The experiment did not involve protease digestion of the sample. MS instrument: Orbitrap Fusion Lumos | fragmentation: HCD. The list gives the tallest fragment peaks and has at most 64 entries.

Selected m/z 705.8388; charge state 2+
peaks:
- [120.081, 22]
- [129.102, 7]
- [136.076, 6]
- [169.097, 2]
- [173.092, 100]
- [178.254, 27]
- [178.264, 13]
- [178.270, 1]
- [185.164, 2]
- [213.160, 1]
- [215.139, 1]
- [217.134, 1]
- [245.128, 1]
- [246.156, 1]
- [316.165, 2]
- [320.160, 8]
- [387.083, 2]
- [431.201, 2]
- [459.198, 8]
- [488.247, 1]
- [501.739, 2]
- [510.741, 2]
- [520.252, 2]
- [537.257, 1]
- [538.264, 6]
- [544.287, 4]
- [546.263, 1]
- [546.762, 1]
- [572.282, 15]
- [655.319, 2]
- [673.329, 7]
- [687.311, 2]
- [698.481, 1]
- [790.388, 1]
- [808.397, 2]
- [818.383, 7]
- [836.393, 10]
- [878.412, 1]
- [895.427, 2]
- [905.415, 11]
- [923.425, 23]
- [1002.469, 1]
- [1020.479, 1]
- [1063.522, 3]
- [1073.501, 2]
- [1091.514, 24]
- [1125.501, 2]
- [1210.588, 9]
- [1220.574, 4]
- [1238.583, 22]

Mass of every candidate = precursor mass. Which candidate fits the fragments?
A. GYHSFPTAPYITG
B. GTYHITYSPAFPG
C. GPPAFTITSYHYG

Selected: B, GTYHITYSPAFPG.

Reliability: 99%
Explained peaks:
173.092 y2 +PG
320.160 y3 +F
488.247 y5 +PA
459.198 b4
572.282 b5 +I
673.329 b6 +T
836.393 b7 +Y
923.425 b8 +S
1020.479 b9 +P
510.741 b9^2
1091.514 b10 +A
546.263 b10^2
1238.583 b11 +F
655.319 b6-18
818.383 b7-18
905.415 b8-18
1002.469 b9-18
501.739 b9-18^2
1073.501 b10-18
537.257 b10-18^2
1220.574 b11-18
431.201 a4
544.287 a5
808.397 a7
895.427 a8
1063.522 a10
1210.588 a11
169.097 internal PA
215.139 internal IT
217.134 internal FP-28
245.128 internal FP
316.165 internal PAF
120.081 imm. F
136.076 imm. Y
546.762 b10^2 isotope